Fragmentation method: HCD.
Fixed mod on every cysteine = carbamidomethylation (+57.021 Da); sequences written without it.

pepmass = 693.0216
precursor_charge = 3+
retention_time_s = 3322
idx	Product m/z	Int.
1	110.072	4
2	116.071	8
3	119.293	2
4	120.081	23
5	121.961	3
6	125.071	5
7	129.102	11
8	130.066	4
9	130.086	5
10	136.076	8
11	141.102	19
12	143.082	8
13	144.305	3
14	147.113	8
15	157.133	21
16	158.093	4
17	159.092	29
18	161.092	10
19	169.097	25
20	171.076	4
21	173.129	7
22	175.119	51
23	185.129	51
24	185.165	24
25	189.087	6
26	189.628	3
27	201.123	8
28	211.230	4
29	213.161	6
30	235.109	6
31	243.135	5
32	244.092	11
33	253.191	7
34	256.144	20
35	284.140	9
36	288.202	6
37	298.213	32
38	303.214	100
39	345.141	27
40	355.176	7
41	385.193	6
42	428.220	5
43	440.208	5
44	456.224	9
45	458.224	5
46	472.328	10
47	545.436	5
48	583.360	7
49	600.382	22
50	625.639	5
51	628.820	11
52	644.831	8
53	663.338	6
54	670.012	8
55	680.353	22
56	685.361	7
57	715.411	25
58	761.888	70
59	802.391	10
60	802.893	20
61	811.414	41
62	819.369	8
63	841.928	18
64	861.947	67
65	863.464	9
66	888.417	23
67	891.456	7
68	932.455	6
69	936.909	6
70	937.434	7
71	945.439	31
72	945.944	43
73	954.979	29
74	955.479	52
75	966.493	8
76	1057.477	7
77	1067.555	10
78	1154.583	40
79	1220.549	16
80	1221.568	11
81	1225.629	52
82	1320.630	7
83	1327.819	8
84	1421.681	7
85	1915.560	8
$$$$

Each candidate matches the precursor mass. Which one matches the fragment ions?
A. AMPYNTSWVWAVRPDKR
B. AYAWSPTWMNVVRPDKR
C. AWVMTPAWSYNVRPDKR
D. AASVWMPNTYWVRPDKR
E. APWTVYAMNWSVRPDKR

APWTVYAMNWSVRPDKR (E). The b and y ions that match come to 2 for A, 3 for B, 2 for C, 3 for D and 12 for E.

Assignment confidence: 99%
Matched peaks:
  303.21 y2
  761.89 y12++
  861.95 y14++
  955.48 y15++ iso1
  175.12 y1
  811.41 y13++
  954.98 y15++
  159.09 W immonium
  169.10 b2
  680.35 y11++
  802.89 y13-NH3++
  141.10 a2
  1220.55 b10
  456.22 b4
  644.83 y10++
  136.08 Y immonium
  355.18 b3
  158.09 y1-NH3